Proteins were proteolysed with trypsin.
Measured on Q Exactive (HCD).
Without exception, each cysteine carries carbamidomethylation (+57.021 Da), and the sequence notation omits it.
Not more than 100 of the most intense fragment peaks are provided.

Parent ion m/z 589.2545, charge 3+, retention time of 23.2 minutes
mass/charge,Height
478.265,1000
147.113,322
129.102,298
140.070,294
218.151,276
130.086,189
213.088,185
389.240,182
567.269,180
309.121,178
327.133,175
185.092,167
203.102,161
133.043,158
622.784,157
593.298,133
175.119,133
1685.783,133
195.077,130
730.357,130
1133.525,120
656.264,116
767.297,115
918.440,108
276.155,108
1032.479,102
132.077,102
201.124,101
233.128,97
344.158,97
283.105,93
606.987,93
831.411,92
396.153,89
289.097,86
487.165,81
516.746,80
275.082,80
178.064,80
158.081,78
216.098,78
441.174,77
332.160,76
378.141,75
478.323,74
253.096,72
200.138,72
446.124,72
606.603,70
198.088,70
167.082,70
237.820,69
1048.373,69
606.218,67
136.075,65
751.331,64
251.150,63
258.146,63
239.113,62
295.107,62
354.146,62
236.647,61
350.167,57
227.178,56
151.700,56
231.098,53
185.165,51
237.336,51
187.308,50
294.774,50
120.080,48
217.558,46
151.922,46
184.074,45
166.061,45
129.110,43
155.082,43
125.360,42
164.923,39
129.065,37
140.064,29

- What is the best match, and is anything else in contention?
  ETNCQTNSTHDPYAK (confidence 99%)

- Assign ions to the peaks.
  129.102 = y1-H2O, 130.086 = y1-NH3, 133.043 = imm C(cam), 136.075 = imm Y, 147.113 = y1, 198.088 = TN-H2O internal, 200.138 = y2-H2O, 201.124 = y2-NH3, 203.102 = a2, 213.088 = b2-H2O, 216.098 = TN internal, 218.151 = y2, 231.098 = b2, 253.096 = HD internal, 275.082 = NC internal, 289.097 = CQ internal, 327.133 = b3-H2O, 332.160 = PYA internal, 344.158 = QTN internal, 354.146 = THD internal, 441.174 = STHD internal, 478.265 = y4, 487.165 = b4-H2O, 516.746 = y9++, 567.269 = y10++, 593.298 = y5, 622.784 = y11-NH3++, 730.357 = y6, 831.411 = y7, 918.440 = y8, 1032.479 = y9, 1133.525 = y10

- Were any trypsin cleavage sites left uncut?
  The peptide contains none.

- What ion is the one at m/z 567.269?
  The peak at m/z 567.269 is assigned to y10++, which represents the last 10 residues (TNSTHDPYAK), charge 2+.

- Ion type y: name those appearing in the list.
  y1, y2, y4, y5, y6, y7, y8, y9 and y10.

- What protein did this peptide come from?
  Cytochrome P450 4X1 (CYP4X1, Q8N118), residues 200 to 214.